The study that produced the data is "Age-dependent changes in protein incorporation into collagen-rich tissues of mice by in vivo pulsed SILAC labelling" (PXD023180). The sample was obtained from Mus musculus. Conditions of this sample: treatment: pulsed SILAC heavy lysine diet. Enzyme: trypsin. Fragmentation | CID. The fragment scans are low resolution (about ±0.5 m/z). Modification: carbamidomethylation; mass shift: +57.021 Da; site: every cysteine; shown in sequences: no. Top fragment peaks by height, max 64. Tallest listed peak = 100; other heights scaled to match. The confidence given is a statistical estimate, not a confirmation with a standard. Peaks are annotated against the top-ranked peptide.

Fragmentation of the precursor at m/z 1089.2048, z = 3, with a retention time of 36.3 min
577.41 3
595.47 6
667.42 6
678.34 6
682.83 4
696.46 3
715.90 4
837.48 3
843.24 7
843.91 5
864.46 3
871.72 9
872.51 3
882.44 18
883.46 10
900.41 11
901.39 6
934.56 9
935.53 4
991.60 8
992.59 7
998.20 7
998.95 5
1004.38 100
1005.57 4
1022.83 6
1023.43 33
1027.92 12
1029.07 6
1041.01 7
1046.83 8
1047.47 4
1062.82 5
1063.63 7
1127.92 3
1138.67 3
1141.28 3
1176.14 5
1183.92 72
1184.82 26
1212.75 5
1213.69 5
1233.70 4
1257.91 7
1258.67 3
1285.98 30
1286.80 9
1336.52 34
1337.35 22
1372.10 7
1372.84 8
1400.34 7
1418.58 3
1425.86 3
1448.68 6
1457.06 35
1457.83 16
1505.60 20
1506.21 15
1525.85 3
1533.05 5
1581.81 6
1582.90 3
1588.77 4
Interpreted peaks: y7 at 667.42, y9 at 837.48, y10 at 934.56, y11 at 991.60, y14 at 1233.70, y19++ at 843.24, y20++ at 871.72, y23++ at 1027.92, y27++ at 1183.92, y29++ at 1285.98, y30++ at 1336.52, y32++ at 1400.34, y33++ at 1457.06, y34++ at 1505.60, b8 at 595.47, b9 at 696.46, b11 at 900.41, b15 at 1212.75, b17 at 1425.86, b19 at 1581.81, b8-H2O at 577.41, b9-H2O at 678.34, b11-H2O at 882.44, b11-H2O isotope at 883.46, b11 isotope at 901.39, y10 isotope at 935.53, b19 isotope at 1582.90
Hits:
1. GAAGPP[Oxidation]GATGFP[Oxidation]GAAGRVGPP[Oxidation]GPSGNAGPP[Oxidation]GPP[Oxidation]GPVGK: favoured